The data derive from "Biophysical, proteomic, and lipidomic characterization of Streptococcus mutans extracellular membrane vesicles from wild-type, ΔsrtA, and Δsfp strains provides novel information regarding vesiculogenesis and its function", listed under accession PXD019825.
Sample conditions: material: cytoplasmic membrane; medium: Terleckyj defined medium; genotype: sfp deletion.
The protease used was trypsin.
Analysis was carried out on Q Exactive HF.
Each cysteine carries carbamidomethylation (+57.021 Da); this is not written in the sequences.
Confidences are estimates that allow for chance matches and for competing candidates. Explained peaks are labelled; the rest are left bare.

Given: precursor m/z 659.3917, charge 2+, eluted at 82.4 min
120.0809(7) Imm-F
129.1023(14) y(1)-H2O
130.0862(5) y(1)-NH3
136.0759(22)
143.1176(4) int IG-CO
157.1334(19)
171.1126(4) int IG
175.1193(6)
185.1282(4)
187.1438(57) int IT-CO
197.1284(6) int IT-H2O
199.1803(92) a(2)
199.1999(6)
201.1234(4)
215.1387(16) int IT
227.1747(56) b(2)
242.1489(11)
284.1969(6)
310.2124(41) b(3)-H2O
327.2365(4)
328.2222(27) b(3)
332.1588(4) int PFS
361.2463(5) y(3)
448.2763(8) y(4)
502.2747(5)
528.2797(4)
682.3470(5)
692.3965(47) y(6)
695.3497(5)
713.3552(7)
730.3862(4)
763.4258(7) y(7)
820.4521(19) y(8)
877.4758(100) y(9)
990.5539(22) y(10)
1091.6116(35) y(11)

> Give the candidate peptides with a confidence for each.
LITIGGAPFSTLK
ID confidence: very high, 99%

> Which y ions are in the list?
y3, y4, y6, y7, y8, y9, y10 and y11.

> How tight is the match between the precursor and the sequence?
The deviation from the calculated m/z of 659.3925 is -1.2 ppm.